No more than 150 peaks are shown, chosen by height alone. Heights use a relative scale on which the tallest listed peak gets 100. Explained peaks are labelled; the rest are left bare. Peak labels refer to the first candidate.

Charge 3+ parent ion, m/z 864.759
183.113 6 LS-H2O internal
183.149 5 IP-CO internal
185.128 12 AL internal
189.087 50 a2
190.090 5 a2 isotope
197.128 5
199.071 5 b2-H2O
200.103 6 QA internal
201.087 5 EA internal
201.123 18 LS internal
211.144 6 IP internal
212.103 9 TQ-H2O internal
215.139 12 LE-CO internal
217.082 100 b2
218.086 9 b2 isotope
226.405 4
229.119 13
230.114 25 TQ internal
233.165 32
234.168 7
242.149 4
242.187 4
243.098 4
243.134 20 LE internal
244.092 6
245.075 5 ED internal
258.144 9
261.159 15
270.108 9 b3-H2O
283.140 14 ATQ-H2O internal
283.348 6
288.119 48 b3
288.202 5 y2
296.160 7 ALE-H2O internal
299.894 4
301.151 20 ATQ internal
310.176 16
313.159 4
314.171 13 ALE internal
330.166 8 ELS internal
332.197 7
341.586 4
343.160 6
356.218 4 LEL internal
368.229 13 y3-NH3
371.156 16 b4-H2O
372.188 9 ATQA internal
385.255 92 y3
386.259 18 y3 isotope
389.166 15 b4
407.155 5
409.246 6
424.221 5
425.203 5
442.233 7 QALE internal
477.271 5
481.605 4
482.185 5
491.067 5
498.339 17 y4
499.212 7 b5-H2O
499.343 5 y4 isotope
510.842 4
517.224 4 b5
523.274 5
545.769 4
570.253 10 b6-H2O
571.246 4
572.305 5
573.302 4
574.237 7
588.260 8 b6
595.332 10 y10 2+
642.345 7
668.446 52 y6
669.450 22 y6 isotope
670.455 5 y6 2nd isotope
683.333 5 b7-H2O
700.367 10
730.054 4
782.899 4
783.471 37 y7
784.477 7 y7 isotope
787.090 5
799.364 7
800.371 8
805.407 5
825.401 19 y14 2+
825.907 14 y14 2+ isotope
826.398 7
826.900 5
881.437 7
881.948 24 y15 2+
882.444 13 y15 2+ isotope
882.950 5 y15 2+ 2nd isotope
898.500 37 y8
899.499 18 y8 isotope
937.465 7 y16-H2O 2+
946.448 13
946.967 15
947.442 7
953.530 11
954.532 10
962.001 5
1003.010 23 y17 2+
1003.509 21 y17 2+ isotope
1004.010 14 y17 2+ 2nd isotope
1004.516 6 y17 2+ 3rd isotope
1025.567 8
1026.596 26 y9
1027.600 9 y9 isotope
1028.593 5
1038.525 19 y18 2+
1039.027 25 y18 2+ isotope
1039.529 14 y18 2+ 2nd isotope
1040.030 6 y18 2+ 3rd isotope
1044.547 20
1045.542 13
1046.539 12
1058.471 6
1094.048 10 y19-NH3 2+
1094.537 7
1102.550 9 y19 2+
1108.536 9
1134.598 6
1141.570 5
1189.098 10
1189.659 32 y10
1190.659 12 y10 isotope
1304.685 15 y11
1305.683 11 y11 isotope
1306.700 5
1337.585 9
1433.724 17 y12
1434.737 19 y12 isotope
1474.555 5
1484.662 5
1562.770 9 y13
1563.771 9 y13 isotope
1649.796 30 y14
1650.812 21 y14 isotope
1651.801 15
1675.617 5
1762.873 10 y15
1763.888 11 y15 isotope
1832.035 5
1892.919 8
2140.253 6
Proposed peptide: SEATQALELSEEDYKDDGLIPLR 0.99
Monoisotopic mass: 2591.2603 Da; Bond coverage: 18 of 22; Precursor neutral mass: 2591.255 Da

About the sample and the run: The origin of the sample is Dicentrarchus labrax. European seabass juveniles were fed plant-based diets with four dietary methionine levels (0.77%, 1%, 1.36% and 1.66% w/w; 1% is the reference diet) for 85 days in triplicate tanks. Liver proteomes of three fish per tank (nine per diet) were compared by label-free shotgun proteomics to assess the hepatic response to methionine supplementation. Sample conditions: material: liver; time: 85 days of feeding. The proteins underwent trypsin digestion. Acquisition was done on Q Exactive.